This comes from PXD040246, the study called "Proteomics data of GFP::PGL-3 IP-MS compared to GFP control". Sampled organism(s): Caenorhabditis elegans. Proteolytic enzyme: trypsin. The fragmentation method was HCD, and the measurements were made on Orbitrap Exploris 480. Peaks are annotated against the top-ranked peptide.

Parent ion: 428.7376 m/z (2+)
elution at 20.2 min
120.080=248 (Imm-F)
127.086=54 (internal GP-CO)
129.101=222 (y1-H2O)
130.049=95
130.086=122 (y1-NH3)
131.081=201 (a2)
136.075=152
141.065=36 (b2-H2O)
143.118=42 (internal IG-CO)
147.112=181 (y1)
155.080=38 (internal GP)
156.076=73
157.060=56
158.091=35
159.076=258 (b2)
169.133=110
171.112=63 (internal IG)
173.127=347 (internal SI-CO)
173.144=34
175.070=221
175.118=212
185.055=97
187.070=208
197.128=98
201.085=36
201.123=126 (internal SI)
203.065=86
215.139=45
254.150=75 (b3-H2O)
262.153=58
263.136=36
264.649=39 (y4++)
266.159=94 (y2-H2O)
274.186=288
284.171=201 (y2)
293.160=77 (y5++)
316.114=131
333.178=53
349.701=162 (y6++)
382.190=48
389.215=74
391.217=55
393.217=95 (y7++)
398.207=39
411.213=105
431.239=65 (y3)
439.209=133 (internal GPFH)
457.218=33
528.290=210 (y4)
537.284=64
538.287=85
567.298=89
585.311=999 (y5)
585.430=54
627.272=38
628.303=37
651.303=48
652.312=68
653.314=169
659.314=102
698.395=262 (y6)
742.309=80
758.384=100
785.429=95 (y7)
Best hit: ASIGPFHK 99%
Molecular formula: C40H61N11O10; Calculated monoisotopic mass: 855.4603 Da; Bond coverage: 7 of 7; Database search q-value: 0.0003; Source protein: Structural maintenance of chromosomes protein 4 (smc-4, Q20060); Position in protein: 107-114; Precursor neutral mass: 855.461 Da